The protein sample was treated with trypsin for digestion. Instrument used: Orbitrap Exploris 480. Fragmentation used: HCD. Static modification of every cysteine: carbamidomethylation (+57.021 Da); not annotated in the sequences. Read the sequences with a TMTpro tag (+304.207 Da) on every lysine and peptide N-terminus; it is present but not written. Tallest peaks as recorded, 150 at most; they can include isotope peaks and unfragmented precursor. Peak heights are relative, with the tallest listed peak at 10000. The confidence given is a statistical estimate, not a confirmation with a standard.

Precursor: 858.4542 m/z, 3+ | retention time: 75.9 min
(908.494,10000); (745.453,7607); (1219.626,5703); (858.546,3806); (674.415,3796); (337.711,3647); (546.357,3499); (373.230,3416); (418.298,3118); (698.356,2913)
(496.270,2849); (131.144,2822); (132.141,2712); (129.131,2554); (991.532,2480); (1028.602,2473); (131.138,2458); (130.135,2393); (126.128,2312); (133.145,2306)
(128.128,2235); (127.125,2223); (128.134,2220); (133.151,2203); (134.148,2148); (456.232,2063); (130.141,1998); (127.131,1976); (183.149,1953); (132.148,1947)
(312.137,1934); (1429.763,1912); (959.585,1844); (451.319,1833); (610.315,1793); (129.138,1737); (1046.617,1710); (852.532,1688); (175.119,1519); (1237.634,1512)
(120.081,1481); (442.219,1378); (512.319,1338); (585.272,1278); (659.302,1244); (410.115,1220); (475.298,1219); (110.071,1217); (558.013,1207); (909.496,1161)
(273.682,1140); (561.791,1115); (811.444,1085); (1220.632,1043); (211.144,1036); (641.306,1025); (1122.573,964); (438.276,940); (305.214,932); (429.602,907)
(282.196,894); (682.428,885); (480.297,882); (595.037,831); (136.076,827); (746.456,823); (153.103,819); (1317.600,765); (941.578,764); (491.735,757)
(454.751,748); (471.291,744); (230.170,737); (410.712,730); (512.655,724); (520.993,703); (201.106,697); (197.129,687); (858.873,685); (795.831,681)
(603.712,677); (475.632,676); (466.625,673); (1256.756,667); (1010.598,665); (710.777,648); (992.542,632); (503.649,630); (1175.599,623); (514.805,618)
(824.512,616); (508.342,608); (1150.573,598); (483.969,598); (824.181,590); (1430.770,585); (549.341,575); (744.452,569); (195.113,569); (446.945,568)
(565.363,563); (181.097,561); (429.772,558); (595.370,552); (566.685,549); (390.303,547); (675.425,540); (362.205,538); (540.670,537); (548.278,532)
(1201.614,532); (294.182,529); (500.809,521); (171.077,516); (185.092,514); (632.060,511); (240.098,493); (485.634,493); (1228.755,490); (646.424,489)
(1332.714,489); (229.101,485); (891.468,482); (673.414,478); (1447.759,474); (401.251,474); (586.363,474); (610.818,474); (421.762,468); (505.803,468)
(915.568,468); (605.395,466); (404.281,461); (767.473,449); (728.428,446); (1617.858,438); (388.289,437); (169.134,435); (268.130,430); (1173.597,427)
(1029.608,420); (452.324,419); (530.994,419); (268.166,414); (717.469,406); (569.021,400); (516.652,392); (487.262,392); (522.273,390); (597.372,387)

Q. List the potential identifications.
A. IQQALTSPLPMT[Phospho]PILEGSHR
Assignment confidence: confident, 99%
Other possibilities: none found

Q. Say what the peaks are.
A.
ion	m/z
y1	175.119
y4	456.232
y5	585.272
y6	698.356
y7	811.444
y8	908.494
y8++	454.751
y11	1317.600
y11++	659.302
b1	418.298
b2	546.357
b3	674.415
b4	745.453
b6	959.585
b7	1046.617
b9	1256.756
y8-NH3	891.468
y9-H3PO4	991.532
y9-H3PO4++	496.270
y10-H3PO4	1122.573
y10-H3PO4++	561.791
y11-H3PO4	1219.626
y11-H3PO4++	610.315
y12-H3PO4	1332.714
y13-H3PO4	1429.763
b4-NH3	728.428
b6-H2O	941.578
b7-H2O	1028.602
a1	390.303
a3	646.424
a9	1228.755
int(PL-CO)	183.149
int(SP)	185.092
int(PM-CO)	201.106
int(PL)	211.144
int(PM)	229.101
int(PMT[Phospho])	410.115
Imm-H	110.071
whole tag	305.214
tag reporter	126.128
tag reporter	127.125
tag reporter	127.131
tag reporter	128.128
tag reporter	128.134
tag reporter	129.131
tag reporter	129.138
tag reporter	130.135
tag reporter	130.141
tag reporter	131.138
tag reporter	131.144
tag reporter	132.141
tag reporter	132.148
tag reporter	133.145
tag reporter	133.151
tag reporter	134.148
y11-H3PO4++ 13C	610.818
b4 13C	746.456
y8 13C	909.496
y9-H3PO4 13C	992.542
b7-H2O 13C	1029.608
y11-H3PO4 13C	1220.632
y13-H3PO4 13C	1430.770

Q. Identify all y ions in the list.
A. y1, y4, y5, y6, y7, y8 and y11.

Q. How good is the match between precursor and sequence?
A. The calculated m/z comes out at 858.4542, for an error of -0.1 ppm.

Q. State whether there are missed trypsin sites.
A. Missed cleavages: none.

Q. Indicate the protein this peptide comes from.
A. Phosphatase and actin regulator 4 (PHACTR4, Q8IZ21), residues 421 to 440.